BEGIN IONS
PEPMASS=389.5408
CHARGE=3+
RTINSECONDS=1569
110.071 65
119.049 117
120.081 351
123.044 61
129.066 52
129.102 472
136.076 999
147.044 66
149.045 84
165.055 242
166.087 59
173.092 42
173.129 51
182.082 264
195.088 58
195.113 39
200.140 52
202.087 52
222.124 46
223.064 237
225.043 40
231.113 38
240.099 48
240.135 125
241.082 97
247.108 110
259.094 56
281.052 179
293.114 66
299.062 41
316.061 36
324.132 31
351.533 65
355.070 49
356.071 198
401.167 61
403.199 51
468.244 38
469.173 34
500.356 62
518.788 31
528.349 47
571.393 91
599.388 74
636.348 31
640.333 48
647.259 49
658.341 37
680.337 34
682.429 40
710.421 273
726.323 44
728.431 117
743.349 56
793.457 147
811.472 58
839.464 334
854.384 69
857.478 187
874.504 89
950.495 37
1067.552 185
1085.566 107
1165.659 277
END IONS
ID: AKKSLAEEQY
Confidence: secure
Modifications: none
Chemical formula: C51H83N13O18
Precursor mass error: +2.3 ppm
Explained intensity: 35%
Backbone bonds with an ion: 6 of 9
Order not shown by the fragments: A1-K2, K3-L5
Ions assigned: 136.076 = imm Y | 182.082 = y1+ | 200.140 = b2+ | 293.114 = y2-NH3+ | 500.356 = a5+ | 528.349 = b5+ | 571.393 = a6+ | 599.388 = b6+ | 710.421 = b7-H2O+ | 728.431 = b7+ | 839.464 = b8-H2O+ | 857.478 = b8+

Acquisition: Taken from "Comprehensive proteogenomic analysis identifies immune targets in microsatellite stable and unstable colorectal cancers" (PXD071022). Organism of origin: Homo sapiens. Recorded for this sample: material: primary tumor tissue (colon); clinical group: colorectal adenocarcinoma; extract: HLA class I peptides (W6/32 immunoprecipitation). No enzymatic digestion preceded the measurement of these peptides. For these measurements the instrument was Orbitrap Ascend.